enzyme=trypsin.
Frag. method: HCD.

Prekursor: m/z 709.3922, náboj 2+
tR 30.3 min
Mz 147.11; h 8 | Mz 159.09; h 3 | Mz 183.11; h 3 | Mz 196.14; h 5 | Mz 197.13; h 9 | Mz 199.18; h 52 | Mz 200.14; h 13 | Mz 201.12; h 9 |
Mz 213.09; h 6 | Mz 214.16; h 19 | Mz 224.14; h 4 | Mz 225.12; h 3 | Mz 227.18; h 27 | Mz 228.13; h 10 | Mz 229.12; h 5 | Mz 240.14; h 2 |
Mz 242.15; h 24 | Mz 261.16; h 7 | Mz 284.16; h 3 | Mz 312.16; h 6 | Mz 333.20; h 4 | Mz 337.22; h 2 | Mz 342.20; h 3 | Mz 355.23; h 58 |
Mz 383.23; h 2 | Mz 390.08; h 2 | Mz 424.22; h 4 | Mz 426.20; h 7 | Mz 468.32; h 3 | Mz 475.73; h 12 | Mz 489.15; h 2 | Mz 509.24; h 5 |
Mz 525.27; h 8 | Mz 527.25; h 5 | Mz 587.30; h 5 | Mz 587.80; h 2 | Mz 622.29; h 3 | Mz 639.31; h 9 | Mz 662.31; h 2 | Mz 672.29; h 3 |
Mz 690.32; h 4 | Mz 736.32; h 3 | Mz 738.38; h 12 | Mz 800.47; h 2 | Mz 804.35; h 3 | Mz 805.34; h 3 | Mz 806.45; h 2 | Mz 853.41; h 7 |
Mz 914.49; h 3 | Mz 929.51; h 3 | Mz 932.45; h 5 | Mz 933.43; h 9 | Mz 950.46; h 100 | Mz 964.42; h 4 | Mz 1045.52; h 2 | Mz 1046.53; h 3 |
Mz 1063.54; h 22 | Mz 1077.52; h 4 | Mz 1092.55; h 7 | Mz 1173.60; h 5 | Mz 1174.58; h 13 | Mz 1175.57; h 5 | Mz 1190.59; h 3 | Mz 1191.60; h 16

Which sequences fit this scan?
IIQLPDVNTYNK
P(correct): 0.99

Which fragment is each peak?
[(147.11, "y1"), (261.16, "y2"), (424.22, "y3"), (525.27, "y4"), (639.31, "y5"), (738.38, "y6"), (853.41, "y7"), (950.46, "y8"), (475.73, "y8 2+"), (1063.54, "y9"), (1191.60, "y10"), (227.18, "b2"), (355.23, "b3"), (468.32, "b4"), (622.29, "y5-NH3"), (932.45, "y8-H2O"), (933.43, "y8-NH3"), (1046.53, "y9-NH3"), (1173.60, "y10-H2O"), (1174.58, "y10-NH3"), (587.30, "y10-H2O 2+"), (587.80, "y10-NH3 2+"), (337.22, "b3-H2O"), (199.18, "a2"), (213.09, "int. PD"), (214.16, "int. IQ-CO"), (242.15, "int. IQ"), (312.16, "int. PDV"), (426.20, "int. PDVN"), (527.25, "int. PDVNT"), (690.32, "int. PDVNTY")]